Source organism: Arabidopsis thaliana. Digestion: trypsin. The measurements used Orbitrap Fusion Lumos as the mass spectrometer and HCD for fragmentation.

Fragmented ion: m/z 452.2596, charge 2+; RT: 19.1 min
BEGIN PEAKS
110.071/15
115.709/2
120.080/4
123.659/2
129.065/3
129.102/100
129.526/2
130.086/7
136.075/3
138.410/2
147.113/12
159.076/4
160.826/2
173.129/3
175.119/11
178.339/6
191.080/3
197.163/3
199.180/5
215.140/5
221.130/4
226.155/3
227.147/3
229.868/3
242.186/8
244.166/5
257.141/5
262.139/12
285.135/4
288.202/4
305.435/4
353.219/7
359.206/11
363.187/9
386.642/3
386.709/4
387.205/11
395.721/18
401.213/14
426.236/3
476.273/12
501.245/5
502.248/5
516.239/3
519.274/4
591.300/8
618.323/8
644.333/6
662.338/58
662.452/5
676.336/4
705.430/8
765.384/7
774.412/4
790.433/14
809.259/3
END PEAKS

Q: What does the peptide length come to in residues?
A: Residues: 8.

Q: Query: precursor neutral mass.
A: By the relation M = (m/z − 1.00728) × 2, M is 902.505 Da.

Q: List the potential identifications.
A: LKADLTDK
P(correct): 0.99

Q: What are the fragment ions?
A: 129.102: y1-H2O, 130.086: y1-NH3, 147.113: y1, 242.186: b2, 262.139: y2, 363.187: y3, 386.709: y7-H2O 2+, 387.205: y7-NH3 2+, 395.721: y7 2+, 476.273: y4, 591.300: y5, 644.333: y6-H2O, 662.338: y6, 790.433: y7

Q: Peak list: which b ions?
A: b2.